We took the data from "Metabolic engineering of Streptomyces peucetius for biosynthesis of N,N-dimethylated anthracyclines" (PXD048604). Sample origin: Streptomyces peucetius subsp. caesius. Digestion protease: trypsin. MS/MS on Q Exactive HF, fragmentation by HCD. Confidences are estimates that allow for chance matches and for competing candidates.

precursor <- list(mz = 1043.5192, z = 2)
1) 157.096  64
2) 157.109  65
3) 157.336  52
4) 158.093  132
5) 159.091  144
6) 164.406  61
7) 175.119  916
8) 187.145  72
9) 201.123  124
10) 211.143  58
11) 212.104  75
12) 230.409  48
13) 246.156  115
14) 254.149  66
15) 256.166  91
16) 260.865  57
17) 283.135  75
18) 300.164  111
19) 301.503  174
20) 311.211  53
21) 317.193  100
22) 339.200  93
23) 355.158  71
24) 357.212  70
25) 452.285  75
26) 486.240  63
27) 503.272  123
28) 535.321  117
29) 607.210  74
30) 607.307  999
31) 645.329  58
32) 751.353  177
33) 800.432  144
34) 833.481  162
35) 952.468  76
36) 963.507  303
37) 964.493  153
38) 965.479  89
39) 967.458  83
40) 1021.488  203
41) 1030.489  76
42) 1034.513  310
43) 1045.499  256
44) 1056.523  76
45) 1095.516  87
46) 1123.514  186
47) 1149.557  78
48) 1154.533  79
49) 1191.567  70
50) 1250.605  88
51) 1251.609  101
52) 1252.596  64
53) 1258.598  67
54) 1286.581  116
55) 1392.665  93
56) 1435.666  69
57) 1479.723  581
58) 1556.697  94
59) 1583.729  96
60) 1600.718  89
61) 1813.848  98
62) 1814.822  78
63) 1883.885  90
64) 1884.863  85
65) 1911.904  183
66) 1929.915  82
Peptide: GVVTLDSSGVGEYPVTWAAR with a sodium ion in place of a proton (+21.982 Da); the site is not settled [90%]
Peak labels:
y1 175.12
y2 246.16
y3 317.19
y4 503.27
y7 800.43
y8 963.51
y10 1149.56
y13 1392.67
y14 1479.72
y18 1929.92
y18++ 965.48
b2 157.10
b3 256.17
b4 357.21
b6 607.31
b12 1123.51
b13 1286.58
b16 1583.73
b19 1911.90
y1-H2O 157.11
y1-NH3 158.09
y3-NH3 300.16
y4-NH3 486.24
y17-NH3 1813.85
b4-H2O 339.20
b5-H2O 452.29
p-H2O++ 1034.51
internal VT 201.12
imm W 159.09